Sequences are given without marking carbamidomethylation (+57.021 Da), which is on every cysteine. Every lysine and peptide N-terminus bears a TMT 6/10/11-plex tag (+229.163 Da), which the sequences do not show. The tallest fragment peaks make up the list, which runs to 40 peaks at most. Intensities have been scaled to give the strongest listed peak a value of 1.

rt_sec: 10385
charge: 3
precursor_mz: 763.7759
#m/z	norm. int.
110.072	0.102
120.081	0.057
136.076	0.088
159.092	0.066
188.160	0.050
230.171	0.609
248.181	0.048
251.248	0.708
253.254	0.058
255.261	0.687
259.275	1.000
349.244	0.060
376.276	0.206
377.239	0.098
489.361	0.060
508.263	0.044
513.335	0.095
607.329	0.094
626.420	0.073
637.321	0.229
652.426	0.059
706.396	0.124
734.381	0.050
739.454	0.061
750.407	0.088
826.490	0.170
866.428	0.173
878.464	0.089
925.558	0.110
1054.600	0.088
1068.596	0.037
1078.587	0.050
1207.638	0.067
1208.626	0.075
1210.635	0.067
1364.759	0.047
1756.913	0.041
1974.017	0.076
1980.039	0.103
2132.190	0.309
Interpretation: FMEIQKEVSSYLK, confident
Modifications: only the fixed ones
Molecular formula: C97[13C]12H176N19[15N]3O28S
Error: -0.0 ppm
Matched intensity: 34%
Backbone bonds with an ion: 11 of 12
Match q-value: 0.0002
Ions assigned: 376.276 y1, 489.361 y2, 652.426 y3, 739.454 y4, 826.490 y5, 925.558 y6, 1054.600 y7, 377.239 b1, 637.321 b3, 750.407 b4, 878.464 b5, 1364.759 b7, 349.244 a1, 120.081 imm(F), 136.076 imm(Y), 230.171 cleaved tag

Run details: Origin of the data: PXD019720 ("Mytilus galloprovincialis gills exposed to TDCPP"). The sample was prepared from Mytilus galloprovincialis. Recorded for this sample: run type: fraction series; material: gills; mixed conditions: control, solvent control (acetone) and TDCPP 10 µg/L at 7 and 28 days; extract: high pH reversed-phase peptide fraction; fraction: fraction 7. The peptides come from proteins digested with trypsin. Acquisition instrument: LTQ Orbitrap Elite.